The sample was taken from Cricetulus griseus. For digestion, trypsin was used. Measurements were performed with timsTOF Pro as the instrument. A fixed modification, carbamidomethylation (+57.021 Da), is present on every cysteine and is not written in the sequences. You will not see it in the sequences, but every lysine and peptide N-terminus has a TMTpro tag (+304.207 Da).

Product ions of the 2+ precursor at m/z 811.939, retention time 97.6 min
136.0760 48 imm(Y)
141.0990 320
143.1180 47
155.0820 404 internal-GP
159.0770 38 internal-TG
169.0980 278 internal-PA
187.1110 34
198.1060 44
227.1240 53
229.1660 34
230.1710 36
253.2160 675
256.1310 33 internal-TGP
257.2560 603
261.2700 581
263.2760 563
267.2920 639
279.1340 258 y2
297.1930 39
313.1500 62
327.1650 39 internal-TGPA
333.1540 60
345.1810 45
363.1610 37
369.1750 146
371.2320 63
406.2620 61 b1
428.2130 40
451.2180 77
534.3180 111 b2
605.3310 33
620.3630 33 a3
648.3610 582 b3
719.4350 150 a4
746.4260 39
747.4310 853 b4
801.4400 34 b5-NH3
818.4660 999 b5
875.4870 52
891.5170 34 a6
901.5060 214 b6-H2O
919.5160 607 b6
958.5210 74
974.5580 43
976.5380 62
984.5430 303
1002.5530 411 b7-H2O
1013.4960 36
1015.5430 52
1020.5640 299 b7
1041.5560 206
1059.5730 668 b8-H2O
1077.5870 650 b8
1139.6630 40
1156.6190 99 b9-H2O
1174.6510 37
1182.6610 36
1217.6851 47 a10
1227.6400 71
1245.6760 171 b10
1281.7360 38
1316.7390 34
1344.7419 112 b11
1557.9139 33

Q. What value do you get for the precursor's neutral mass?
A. In daltons, 1621.863, from (m/z − 1.00728) × 2.

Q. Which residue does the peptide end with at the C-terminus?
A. Tyrosine, symbol Y.

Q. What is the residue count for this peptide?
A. The peptide has 13 residues.

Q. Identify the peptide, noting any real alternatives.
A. TQNVATTGPAVPY [almost certain]

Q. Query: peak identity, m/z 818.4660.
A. The annotation at m/z 818.4660 is b5, which stands for the first 5 residues (TQNVA), charge 1+.